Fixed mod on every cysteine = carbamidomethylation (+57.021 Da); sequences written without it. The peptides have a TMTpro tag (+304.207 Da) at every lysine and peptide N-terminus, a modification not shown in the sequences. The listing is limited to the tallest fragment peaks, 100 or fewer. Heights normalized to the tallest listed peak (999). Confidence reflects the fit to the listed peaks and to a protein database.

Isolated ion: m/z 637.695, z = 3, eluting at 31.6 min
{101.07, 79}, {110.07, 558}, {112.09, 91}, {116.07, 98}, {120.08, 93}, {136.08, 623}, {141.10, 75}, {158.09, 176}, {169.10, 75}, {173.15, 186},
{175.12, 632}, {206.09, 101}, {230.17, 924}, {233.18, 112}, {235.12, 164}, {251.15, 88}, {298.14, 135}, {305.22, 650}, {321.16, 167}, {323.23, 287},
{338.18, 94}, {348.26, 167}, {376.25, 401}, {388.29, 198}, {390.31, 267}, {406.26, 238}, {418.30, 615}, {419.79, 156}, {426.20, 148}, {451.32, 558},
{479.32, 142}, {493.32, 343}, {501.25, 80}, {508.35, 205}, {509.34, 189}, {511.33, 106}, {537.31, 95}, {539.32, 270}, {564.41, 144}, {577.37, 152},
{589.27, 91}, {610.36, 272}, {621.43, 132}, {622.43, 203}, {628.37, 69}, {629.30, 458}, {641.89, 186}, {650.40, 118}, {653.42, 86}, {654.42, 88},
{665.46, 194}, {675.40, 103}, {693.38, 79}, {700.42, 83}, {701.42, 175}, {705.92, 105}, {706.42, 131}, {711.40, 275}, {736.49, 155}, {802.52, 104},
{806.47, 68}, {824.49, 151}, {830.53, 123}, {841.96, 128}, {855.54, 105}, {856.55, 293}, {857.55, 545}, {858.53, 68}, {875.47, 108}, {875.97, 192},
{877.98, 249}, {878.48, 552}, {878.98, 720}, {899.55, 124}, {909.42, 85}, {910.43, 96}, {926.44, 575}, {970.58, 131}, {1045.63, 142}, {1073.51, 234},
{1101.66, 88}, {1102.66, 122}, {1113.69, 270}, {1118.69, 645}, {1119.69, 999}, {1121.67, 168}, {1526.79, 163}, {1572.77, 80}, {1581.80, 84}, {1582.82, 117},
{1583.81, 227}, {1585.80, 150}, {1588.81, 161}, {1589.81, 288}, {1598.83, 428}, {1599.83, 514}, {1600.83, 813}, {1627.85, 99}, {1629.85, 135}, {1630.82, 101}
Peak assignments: 101.07 = immonium Q, 112.09 = immonium R-NH3, 120.08 = immonium F, 136.08 = immonium Y, 158.09 = y1-NH3, 175.12 = y1, 305.22 = cleaved tag, 321.16 = y2-NH3, 338.18 = y2, 406.26 = b1, 419.79 = b2²⁺, 493.32 = b3²⁺, 501.25 = y3, 577.37 = b5²⁺, 629.30 = y4, 641.89 = b6²⁺, 705.92 = b7²⁺, 706.42 = b7²⁺ isotope, 909.42 = y7-NH3, 910.43 = y7-NH3 isotope, 926.44 = y7, 1073.51 = y8
Rank 1: TKFPAEQYYR
Reliability: 0.99
Not ruled out: none close
Chemical formula: C77[13C]14H137N17[15N]4O23
Monoisotopic mass: 1910.0547 Da
Cleavages seen: 8 of 9
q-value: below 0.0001
Organism: Mus musculus
Measured neutral mass: 1910.063 Da

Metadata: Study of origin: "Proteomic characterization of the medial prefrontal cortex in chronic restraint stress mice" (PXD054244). The sample was obtained from Mus musculus. Enzymatic digestion was performed using trypsin. Acquisition was done on Orbitrap Fusion Lumos.